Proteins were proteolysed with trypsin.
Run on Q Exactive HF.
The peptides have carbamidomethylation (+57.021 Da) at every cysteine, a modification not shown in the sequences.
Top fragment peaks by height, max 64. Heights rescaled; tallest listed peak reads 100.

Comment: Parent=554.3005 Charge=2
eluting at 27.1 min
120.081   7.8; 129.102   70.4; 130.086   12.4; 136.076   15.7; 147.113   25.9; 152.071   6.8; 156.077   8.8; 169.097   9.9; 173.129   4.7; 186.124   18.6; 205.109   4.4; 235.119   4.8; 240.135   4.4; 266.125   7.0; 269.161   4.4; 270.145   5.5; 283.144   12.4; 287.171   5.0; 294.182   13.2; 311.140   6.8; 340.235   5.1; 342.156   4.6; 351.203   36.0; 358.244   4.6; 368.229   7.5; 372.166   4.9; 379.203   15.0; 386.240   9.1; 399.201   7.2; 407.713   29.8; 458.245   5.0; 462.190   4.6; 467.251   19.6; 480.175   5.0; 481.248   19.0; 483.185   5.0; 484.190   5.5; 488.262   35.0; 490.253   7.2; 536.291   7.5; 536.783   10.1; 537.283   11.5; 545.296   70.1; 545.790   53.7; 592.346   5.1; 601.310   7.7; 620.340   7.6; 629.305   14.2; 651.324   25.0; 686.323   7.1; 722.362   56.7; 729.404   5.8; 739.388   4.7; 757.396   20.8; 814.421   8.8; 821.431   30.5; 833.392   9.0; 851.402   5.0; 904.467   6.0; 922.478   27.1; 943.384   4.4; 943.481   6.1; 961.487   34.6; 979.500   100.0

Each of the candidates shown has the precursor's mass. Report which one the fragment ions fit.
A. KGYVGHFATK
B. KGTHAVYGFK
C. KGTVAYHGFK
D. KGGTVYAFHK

Answer: C
Matches (b and y ions) = 7 for A, 15 for B, 20 for C and 7 for D.

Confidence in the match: 99%
Fragment ions: {"120.081": "immonium F", "129.102": "y1-H2O", "130.086": "y1-NH3", "136.076": "immonium Y", "147.113": "y1", "169.097": "b2-NH3", "186.124": "b2", "269.161": "b3-H2O", "270.145": "b3-NH3", "287.171": "b3", "294.182": "y2", "342.156": "internal HGF", "351.203": "y3", "358.244": "a4", "368.229": "b4-H2O", "372.166": "internal AYH", "379.203": "b7++", "386.240": "b4", "399.201": "b8-NH3++", "407.713": "b8++", "481.248": "b9++", "488.262": "y4", "490.253": "y9++", "545.296": "precursor-H2O++", "545.790": "precursor-NH3++", "592.346": "a6", "620.340": "b6", "651.324": "y5", "722.362": "y6", "729.404": "a7", "739.388": "b7-H2O", "757.396": "b7", "814.421": "b8", "821.431": "y7", "904.467": "y8-H2O", "922.478": "y8", "943.481": "b9-H2O", "961.487": "b9", "979.500": "y9"}